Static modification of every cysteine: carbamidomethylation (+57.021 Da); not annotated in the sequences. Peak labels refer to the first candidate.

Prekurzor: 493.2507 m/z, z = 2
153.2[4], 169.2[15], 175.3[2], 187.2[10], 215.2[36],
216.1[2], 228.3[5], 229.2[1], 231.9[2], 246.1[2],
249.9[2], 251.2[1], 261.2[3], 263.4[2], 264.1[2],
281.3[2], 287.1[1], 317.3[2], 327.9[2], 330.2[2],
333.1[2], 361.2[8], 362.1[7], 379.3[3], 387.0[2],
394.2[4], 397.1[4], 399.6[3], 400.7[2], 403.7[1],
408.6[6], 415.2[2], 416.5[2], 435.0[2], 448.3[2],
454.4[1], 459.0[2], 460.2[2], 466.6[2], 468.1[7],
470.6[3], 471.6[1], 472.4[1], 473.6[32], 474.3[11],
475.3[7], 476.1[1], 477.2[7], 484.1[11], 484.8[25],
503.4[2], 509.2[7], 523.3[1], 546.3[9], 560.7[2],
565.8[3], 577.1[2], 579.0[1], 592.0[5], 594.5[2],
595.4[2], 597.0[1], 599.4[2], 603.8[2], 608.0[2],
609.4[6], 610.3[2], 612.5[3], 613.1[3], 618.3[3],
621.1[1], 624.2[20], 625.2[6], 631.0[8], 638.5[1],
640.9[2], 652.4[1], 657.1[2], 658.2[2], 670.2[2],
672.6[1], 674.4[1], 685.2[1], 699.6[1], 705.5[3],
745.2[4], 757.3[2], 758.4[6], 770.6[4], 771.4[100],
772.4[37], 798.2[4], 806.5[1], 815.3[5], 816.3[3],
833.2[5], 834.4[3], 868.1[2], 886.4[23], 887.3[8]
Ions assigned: y1 +K[+6.0201] = 153.2, y2 +Q = 281.3, y3 +I = 394.2, y4 +D = 509.2, y5 +D = 624.2, y6 +F = 771.4, y7 +D = 886.4, b2 +VD = 215.2, b4 +FD = 477.2, b7 +DIQ = 833.2, b7-H2O = 815.3, a2 = 187.2, p-H2O++ = 484.1, y5 M+1 = 625.2, y6 M+1 = 772.4, b7 M+1 = 834.4, y7 M+1 = 887.3
Proposed peptide: VDFDDIQK[+6.0201] 99%
Chemical formula: C37[13C]6H66N10O16 | Theoretical neutral mass: 984.4860 Da | Mass error: +0.9 ppm | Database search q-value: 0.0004 | Source protein: Troponin T, fast skeletal muscle (Tnnt3, Q9QZ47) | Taxon: Mus musculus | Order taken from the database: none

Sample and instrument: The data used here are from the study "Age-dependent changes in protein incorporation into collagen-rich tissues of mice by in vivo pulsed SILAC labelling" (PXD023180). organism=Mus musculus. Recorded for this sample: treatment: pulsed SILAC heavy lysine diet. The sample was digested using trypsin. Dissociation method: CID. Fragment masses are of low resolution, good to about 0.5 m/z.